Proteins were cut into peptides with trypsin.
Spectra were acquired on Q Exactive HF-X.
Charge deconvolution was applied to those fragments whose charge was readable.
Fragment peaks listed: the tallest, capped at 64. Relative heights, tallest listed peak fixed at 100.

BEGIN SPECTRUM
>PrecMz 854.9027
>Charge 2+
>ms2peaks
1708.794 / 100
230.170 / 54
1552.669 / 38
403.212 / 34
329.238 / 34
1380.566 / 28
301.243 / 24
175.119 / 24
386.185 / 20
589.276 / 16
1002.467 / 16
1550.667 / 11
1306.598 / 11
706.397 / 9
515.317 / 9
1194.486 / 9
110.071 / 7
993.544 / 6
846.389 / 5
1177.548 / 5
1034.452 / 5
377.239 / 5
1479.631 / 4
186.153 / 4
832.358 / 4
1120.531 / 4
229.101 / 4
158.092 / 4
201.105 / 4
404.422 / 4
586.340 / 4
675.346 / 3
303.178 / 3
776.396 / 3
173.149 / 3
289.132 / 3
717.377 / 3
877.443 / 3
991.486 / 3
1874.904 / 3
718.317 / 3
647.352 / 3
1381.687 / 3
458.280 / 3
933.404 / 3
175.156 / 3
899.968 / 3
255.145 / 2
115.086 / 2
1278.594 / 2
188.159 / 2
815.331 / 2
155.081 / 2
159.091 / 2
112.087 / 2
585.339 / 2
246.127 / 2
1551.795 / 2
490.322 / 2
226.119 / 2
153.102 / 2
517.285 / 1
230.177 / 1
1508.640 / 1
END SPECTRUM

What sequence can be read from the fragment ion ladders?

Precursor: m/z 854.9027; charge: 2+; neutral mass: 1707.791 Da.

The y series goes from the C-terminus, and its starting value is water plus a proton (19.018):
y1 175.119: +156.101 = R
y3 403.212: +228.093 = possibly D + L/I, or E + V, or M + P, or N + N (order not shown)
y? 589.276: +186.064 = possibly W, or A + D, or E + G (order not shown)
y? 718.317: +129.041 = E
y? 832.358: +114.041 = N
y? 933.404: +101.046 = T
y? 1034.452: +101.048 = T
y? 1194.486: +160.034 = C(+57.02)
y? 1380.566: +186.080 = W
From: last y ion; to: whole peptide (MH+); difference: 328.23 = V with the terminal +229.16

b series, read from the N-terminus, starting from a proton (1.007):
b1 329.238: +328.231 = V with the terminal +229.16
b2 515.317: +186.079 = W
b3 675.346: +160.029 = C(+57.02)
b4 776.396: +101.050 = T
b5 877.443: +101.047 = T
b6 991.486: +114.043 = N
b7 1120.531: +129.045 = E
b8 1177.548: +57.017 = G
b9 1306.598: +129.050 = E
Step from the final b ion to the whole peptide (MH+ - H2O): 384.19 = an open gap

Combined: [+229.1629]-VWC[+57.0215]TTNEGE<gap 228.093>R. These steps give only the mass of each gap.

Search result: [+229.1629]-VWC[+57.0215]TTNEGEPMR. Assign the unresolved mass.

PM accounts for the 228.093 gap (calc. 228.093).
Total: 1707.791 Da calculated, 1707.791 Da from the precursor.

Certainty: very strong
Fragment matches: 112.09 = immonium R-17, 158.09 = y1-17, 159.09 = immonium W, 175.12 = y1, 201.11 = internal-PM-28, 229.10 = internal-PM, 230.17 = tag ion, 289.13 = y2-17, 301.24 = a1, 329.24 = b1, 386.19 = y3-17, 403.21 = y3, 515.32 = b2, 589.28 = y5, 647.35 = a3, 675.35 = b3, 718.32 = y6, 776.40 = b4, 815.33 = y7-17, 832.36 = y7, 846.39 = p-17^2, 877.44 = b5, 933.40 = y8, 991.49 = b6, 1034.45 = y9, 1120.53 = b7, 1177.55 = b8, 1194.49 = y10, 1278.59 = a9, 1306.60 = b9, 1380.57 = y11, 1708.79 = p